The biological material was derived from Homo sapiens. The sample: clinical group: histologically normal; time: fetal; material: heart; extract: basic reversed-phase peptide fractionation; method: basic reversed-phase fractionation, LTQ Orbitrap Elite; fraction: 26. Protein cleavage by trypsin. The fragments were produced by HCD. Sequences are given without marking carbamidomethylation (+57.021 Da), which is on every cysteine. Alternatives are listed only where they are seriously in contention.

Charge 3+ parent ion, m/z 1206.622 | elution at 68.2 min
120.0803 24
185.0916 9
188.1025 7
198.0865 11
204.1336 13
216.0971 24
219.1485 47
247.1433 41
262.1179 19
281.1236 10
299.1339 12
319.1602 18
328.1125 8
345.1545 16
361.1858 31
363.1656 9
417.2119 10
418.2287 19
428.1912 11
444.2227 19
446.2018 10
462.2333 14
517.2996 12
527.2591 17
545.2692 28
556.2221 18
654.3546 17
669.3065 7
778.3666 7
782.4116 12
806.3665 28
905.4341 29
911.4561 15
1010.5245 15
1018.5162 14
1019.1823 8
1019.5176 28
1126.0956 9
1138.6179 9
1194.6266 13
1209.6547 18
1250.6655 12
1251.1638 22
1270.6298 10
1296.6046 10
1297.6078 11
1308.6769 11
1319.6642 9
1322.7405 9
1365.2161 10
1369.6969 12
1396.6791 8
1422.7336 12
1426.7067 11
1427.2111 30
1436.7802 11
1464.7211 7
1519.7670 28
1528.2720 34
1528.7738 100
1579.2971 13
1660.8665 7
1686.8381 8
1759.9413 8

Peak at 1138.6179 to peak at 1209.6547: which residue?
The gap amounts to 71.0368; the matching residue is alanine (A) at residue mass 71.0371.

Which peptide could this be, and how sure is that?
VFNTTPDDLDLHVIYDVSHNIAKVEQHVVDGK
Conf.: confident, 99%
Other possibilities: none

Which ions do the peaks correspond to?
y27 2+ 13C 1528.7738
a2 219.1485
b2 247.1433
y27 2+ 1528.2720
b3 361.1858
b5-H2O 545.2692
y18 2+ 1019.5176
y27-NH3 2+ 1519.7670
imm. F 120.0803
internal NT 216.0971
y22 2+ 13C 1251.1638
internal FN 262.1179
y4 418.2287
b4-H2O 444.2227
y3 319.1602
y11 1209.6547
internal PDDLD 556.2221
y6 654.3546
internal FNT-H2O 345.1545
y8 911.4561
y9 1010.5245
b4 462.2333
y2 204.1336
y7 782.4116
y22 2+ 1250.6655
y5 517.2996
y13 1436.7802
internal NT-H2O 198.0865
internal FNT 363.1656
y12 1322.7405
y10 1138.6179
internal PDD 328.1125
y16 1759.9413
internal NT-CO 188.1025
y15 1660.8665
internal PDDLDL 669.3065